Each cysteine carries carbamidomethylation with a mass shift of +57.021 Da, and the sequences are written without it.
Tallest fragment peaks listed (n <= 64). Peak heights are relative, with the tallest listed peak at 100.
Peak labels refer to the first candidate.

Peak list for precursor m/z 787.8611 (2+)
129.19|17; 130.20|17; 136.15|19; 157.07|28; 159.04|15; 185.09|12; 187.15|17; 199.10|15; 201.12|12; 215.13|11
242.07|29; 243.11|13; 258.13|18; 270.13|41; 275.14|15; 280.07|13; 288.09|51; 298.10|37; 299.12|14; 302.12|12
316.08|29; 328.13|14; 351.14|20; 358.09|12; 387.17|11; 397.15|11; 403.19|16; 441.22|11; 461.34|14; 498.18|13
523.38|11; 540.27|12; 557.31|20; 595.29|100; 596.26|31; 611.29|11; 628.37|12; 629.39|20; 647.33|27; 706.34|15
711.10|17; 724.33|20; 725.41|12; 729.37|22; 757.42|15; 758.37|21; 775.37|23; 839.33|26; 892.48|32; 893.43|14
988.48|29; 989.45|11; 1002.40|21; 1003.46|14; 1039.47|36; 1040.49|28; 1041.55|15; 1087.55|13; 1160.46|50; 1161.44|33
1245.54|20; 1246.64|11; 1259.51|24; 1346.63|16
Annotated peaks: 351.14 [y3 +GFK] | 498.18 [y4 +F] | 595.29 [y5 +P] | 724.33 [y6 +E] | 839.33 [y7 +D] | 1002.40 [y8 +Y] | 1160.46 [y10 +GT] | 1259.51 [y11 +V] | 316.08 [b2 +EW] | 706.34 [y6-H2O] | 298.10 [b2-H2O] | 397.15 [b3-H2O] | 288.09 [a2] | 387.17 [a3] | 136.15 [imm(Y)] | 159.04 [imm(W)] | 596.26 [y5 isotope] | 725.41 [y6 isotope] | 1003.46 [y8 isotope] | 1161.44 [y10 isotope]
ID: EWVGTYDEPFGFK
How sure: 98%
Mods: none | Calculated monoisotopic mass: 1573.7089 Da | Error: -0.8 ppm | Explained intensity: 41% | Backbone bonds with an ion: 8 of 12 | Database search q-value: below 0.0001 | Source protein: NAD-dependent epimerase/dehydratase domain-containing protein (Tery_1076, Q116X9) | Location: 218-230 | Taxon: Trichodesmium erythraeum | Order not fixed by the main ion series: E1-W2, G4-T5, G11-K13

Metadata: The analysed material came from Trichodesmium erythraeum IMS101. The sample: strain: IMS101. The proteins underwent trypsin digestion. Instrument = Orbitrap Fusion. The fragment scans are low resolution (about ±0.5 m/z).